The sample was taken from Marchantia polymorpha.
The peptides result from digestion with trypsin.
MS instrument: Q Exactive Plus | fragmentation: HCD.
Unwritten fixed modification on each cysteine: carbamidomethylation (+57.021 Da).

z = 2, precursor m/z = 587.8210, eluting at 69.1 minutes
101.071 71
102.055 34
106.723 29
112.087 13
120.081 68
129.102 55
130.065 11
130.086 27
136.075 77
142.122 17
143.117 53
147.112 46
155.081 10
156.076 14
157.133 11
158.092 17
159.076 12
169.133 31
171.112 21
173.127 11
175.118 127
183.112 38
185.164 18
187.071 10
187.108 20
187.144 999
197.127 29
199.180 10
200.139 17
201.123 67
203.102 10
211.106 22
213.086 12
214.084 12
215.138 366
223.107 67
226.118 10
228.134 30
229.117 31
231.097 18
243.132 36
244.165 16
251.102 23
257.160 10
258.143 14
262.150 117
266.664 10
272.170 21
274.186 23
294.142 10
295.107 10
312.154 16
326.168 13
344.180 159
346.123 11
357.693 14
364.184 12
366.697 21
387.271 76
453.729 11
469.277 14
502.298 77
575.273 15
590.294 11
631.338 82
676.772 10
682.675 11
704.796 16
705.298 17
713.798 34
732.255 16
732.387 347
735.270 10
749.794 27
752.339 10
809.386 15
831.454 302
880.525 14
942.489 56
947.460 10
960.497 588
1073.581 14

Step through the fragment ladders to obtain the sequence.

For the precursor at m/z 587.8210 in charge state 2+, the neutral mass is 1173.627 Da.

Reading from the C-terminal end, the y series starts at water plus a proton (19.018):
y1 175.118: +156.100 = R
y2 274.186: +99.068 = V
y3 387.271: +113.085 = L/I
y4 502.298: +115.027 = D
y5 631.338: +129.040 = E
y6 732.387: +101.049 = T
y7 831.454: +99.067 = V
y8 960.497: +129.043 = E
y9 1073.581: +113.084 = L/I
Whole peptide (MH+) minus the last y ion: 101.05 = T

b ladder (N-terminus first), start = proton (1.007):
b2 215.138: +214.131 = a mass that would fit L/I + T
b3 344.180: +129.042 = E

Calculated mass 1173.624 Da; matched peptide TLEVTEDLVR. Caveat: nothing in these steps tells L from I.

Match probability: 99%
What each peak is: 102.055 -> immonium E; 112.087 -> immonium R-NH3; 158.092 -> y1-NH3; 173.127 -> VT-CO internal; 175.118 -> y1; 183.112 -> VT-H2O internal; 187.144 -> a2; 197.127 -> b2-H2O; 201.123 -> VT internal; 203.102 -> TE-CO internal; 211.106 -> EV-H2O internal; 213.086 -> TE-H2O internal; 215.138 -> b2; 229.117 -> EV internal; 231.097 -> TE internal; 243.132 -> LE internal; 257.160 -> y2-NH3; 274.186 -> y2; 326.168 -> b3-H2O; 344.180 -> b3; 346.123 -> TED internal; 357.693 -> y6-H2O²⁺; 366.697 -> y6²⁺; 387.271 -> y3; 502.298 -> y4; 631.338 -> y5; 732.387 -> y6; 831.454 -> y7; 942.489 -> y8-H2O; 960.497 -> y8; 1073.581 -> y9